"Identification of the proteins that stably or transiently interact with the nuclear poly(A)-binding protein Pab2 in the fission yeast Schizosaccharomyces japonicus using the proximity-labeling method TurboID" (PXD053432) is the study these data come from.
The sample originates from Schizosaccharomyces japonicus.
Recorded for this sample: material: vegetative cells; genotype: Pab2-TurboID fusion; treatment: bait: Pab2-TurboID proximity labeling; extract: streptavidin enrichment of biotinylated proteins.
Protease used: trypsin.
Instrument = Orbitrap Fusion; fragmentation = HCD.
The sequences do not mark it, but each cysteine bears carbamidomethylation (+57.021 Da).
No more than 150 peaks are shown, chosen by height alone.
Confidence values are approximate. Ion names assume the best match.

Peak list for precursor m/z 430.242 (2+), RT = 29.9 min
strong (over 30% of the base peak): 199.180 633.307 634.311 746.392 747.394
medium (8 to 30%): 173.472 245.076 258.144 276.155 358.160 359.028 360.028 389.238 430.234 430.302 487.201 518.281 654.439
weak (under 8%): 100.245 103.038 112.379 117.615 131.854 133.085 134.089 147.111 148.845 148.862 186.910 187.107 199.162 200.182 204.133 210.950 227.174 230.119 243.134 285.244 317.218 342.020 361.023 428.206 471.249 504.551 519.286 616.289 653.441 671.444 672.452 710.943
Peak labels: 147.11 y(1), 276.16 y(2), 389.24 y(3), 518.28 y(4), 633.31 y(5), 746.39 y(6), 227.17 b(2), 471.25 b(4), 258.14 y(2)-H2O, 199.18 a(2), 243.13 int(EL), 245.08 int(DE), 358.16 int(LDE), 487.20 int(DELE), 200.18 a(2) iso1, 519.29 y(4) iso1, 634.31 y(5) iso1, 747.39 y(6) iso1
Possible peptides:
1. LLDELEK [confident]
Molecular formula: C38H66N8O14; Theoretical neutral mass: 858.4698 Da; Matched intensity: 67%; Backbone bonds with an ion: 6 of 6; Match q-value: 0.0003; Neutral mass: 858.469 Da